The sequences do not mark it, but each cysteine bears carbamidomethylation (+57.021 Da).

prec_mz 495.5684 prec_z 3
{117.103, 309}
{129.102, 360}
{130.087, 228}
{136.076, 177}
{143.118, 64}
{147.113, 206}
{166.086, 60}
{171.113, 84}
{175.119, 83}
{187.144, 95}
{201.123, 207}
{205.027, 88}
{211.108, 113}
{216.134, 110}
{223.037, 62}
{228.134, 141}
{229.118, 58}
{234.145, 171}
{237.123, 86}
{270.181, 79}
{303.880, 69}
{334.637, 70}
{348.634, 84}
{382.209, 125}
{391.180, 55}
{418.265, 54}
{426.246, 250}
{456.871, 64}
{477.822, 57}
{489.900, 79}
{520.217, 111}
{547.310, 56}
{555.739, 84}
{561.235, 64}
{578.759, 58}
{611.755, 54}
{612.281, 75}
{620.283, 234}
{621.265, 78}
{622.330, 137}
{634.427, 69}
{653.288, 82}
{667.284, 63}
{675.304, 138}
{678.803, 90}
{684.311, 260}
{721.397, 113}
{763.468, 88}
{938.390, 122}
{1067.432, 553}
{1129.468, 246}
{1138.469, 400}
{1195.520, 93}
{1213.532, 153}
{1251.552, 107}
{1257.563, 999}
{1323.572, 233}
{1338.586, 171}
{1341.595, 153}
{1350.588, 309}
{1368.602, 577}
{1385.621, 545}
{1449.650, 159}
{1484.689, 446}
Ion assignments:
- y1 +K, 147.113
- y2 +S, 234.145
- y4 +AL, 418.265
- y5 +E, 547.310
- y10 2+, 578.759
- y11 +T, 1257.563
- y12 +Q, 1385.621
- b2 +VQ, 228.134
- b8, 938.390
- b9 +E, 1067.432
- b10 +A, 1138.469
- b11 +L, 1251.552
- b12 +S, 1338.586
- y1-H2O, 129.102
- y1-NH3, 130.087
- y2-H2O, 216.134
- y4-NH3 2+, 201.123
- y11-H2O 2+, 620.283
- y12-NH3, 1368.602
- y12-H2O 2+, 684.311
- b2-NH3, 211.108
- prec, 1484.689
Top hit: VQTSNQIEEALSK with a calcium ion in place of two protons (+37.947 Da); the site is not settled, 90%
From protein: LemA family protein (NVIE_017520, A0A060HLB9)
Organism: Nitrososphaera viennensis
Precursor neutral mass: 1483.683 Da

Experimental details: Species sampled: Nitrososphaera viennensis EN76. Sample details: strain: EN76; material: membrane fraction; medium: freshwater medium with ammonium chloride and pyruvate; setting: continuous bioreactor culture; extract: n-dodecyl-beta-D-maltoside solubilised membrane proteins, gel bands. Digestion of the proteins employed trypsin. Data acquired on Q Exactive HF. The software merged each recognised isotope cluster into one peak at charge 1.